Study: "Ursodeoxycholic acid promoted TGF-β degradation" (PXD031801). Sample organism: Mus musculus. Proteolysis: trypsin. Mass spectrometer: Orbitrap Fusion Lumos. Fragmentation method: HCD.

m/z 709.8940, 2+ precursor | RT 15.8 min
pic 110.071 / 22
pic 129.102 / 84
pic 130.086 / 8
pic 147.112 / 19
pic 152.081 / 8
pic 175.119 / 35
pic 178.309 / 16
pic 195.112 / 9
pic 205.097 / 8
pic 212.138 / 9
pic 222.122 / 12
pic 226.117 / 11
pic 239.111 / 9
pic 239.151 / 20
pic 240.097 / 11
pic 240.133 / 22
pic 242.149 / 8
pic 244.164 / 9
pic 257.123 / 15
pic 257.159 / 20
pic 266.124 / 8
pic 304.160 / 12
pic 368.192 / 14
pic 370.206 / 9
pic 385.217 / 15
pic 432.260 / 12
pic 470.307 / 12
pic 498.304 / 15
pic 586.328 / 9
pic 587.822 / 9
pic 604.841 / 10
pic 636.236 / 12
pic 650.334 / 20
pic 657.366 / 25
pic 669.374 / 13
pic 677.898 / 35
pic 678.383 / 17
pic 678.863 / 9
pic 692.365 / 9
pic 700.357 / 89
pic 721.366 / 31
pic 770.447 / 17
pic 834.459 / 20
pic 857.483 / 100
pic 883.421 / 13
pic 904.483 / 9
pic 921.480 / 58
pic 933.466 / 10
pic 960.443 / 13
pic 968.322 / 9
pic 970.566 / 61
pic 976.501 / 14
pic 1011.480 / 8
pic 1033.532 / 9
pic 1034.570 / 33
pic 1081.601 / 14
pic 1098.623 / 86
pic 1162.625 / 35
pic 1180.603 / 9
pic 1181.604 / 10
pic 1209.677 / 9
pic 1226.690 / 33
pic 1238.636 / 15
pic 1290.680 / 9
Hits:
1. KQQISLATQM[Oxidation]VR (0.99)
Mods: oxidation on M10 | Elemental formula: C59H107N19O19S | Theoretical neutral mass: 1417.7711 Da | Share of listed intensity explained: 56% | Cleavages seen: 8 of 11 | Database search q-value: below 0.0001 | From protein: T-complex protein 1 subunit epsilon (Cct5, P80316) | Residues: 514-525 | Precursor neutral mass: 1417.773 Da
Fragment annotation: 175.119 y1, 239.151 b2-H2O, 240.133 b2-NH3, 257.159 b2, 368.192 b3-NH3, 370.206 QQI internal, 385.217 b3, 470.307 a4, 498.304 b4, 586.328 y5-CH4SO, 650.334 y5, 657.366 y6-CH4SO, 677.898 parent-CH4SO²⁺, 721.366 y6, 770.447 y7-CH4SO, 834.459 y7, 857.483 y8-CH4SO, 921.480 y8, 970.566 y9-CH4SO, 1034.570 y9, 1081.601 b10-CH4SO, 1098.623 y10-CH4SO, 1162.625 y10, 1226.690 y11-CH4SO, 1290.680 y11